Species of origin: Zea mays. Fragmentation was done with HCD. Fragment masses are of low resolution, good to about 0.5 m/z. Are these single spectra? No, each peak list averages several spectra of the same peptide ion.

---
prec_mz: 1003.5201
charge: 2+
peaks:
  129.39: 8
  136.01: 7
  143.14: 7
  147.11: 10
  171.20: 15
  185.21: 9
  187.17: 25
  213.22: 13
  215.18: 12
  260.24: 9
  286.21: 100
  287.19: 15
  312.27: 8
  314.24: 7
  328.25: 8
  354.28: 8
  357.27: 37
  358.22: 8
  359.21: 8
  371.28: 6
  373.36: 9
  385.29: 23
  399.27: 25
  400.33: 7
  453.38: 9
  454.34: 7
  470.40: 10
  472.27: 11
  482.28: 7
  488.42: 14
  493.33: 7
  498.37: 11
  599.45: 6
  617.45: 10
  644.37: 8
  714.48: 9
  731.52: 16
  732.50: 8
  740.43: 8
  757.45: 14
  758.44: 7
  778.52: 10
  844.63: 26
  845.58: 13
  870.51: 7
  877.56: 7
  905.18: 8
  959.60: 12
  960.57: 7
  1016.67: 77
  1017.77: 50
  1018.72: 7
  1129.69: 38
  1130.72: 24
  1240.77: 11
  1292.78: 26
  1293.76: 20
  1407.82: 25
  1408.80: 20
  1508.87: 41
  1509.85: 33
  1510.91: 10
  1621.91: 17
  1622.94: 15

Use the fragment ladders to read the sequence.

The precursor at m/z 1003.5201, charge 2+, has a neutral mass of 2005.026 Da.

Reading from the C-terminal end, the y series starts at water plus a proton (19.018):
y1 147.11: +128.09 = K/Q
y2 260.24: +113.13 = L/I
y3 373.36: +113.12 = L/I
y4 488.42: +115.06 = D
y5 617.45: +129.03 = E
y6 731.52: +114.07 = N
y7 844.63: +113.11 = L/I
y8 959.60: +114.97 = D
y9 1016.67: +57.07 = G
y10 1129.69: +113.02 = L/I
y11 1292.78: +163.09 = Y
y12 1407.82: +115.04 = D
y13 1508.87: +101.05 = T
y14 1621.91: +113.04 = L/I
Beyond the last y ion, up to the whole peptide (MH+): 384.12 = an unassigned stretch

b ions: N-terminus first, starting mass one proton (1.007):
b2 171.20: +170.19 = perhaps A + V, or G + L/I (order unknown)
b3 286.21: +115.01 = D
b4 385.29: +99.08 = V
b5 498.37: +113.08 = L/I
b7 714.48: +216.11 = perhaps C + L/I, or D + T, or E + S (order unknown)
b8 877.56: +163.08 = Y

Partial sequence: {170.19}DVLTDYLGDLNEDLL(K/Q). Mass does not tell L from I, so L stands for either.

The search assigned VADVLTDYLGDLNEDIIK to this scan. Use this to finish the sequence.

Gap 170.19 -> VA (170.106)
Calculated mass 2005.026 Da; observed 2005.026 Da.

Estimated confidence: high, 99%
Interpreted peaks:
286.21 b3
1016.67 y9
1017.77 y9 isotope
1508.87 y13
1129.69 y10
357.27 a4
1509.85 y13 isotope
1292.78 y11
844.63 y7
1407.82 y12
1130.72 y10 isotope
385.29 b4
1408.80 y12 isotope
1293.76 y11 isotope
1621.91 y14
731.52 y6
1622.94 y14 isotope
171.20 b2
488.42 y4
845.58 y7 isotope
959.60 y8
498.37 b5
147.11 y1
617.45 y5
470.40 a5 or y4-H2O
260.24 y2
373.36 y3
714.48 b7
732.50 y6 isotope
960.57 y8 isotope
143.14 a2
877.56 b8